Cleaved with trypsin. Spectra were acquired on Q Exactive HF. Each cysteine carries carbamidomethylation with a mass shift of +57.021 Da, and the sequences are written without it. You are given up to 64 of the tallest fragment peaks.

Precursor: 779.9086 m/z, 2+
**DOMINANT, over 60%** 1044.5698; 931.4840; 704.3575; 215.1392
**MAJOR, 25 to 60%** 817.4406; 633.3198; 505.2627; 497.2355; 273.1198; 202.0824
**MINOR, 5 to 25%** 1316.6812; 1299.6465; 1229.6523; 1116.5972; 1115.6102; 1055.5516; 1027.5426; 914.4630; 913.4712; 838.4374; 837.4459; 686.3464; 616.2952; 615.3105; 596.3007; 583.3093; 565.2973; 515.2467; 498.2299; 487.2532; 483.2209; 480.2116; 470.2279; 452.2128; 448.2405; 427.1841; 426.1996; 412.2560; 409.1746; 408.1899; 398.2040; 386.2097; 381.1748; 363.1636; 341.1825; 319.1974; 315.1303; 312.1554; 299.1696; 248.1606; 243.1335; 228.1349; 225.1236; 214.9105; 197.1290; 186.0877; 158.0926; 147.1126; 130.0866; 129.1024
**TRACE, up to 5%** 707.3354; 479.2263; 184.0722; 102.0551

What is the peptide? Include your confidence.
ELSNALNLAQGEATK
Match probability: 0.99

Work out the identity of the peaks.
a1 at 102.06, y1-H2O at 129.10, y1-NH3 at 130.09, y1 at 147.11, int NA-CO at 158.09, int SN-H2O at 184.07, int NA at 186.09, int SN at 202.08, a2 at 215.14, b2-H2O at 225.12, int LN at 228.13, b2 at 243.13, y2 at 248.16, int SNA at 273.12, int NAL at 299.17, b3-H2O at 312.16, int QGE at 315.13, y3 at 319.20, int ALNL at 412.26, b4-H2O at 426.20, b4-NH3 at 427.18, y4 at 448.24, y5-H2O at 487.25, b5-H2O at 497.24, y5 at 505.26, b5 at 515.25, y6-H2O at 615.31, y6-NH3 at 616.30, y6 at 633.32, y7-H2O at 686.35, y7 at 704.36, y8 at 817.44, b8-H2O at 837.45, b8-NH3 at 838.44, y9-H2O at 913.47, y9-NH3 at 914.46, y9 at 931.48, y10-NH3 at 1027.54, y10 at 1044.57, y11 at 1115.61, y12 at 1229.65, y13-NH3 at 1299.65, y13 at 1316.68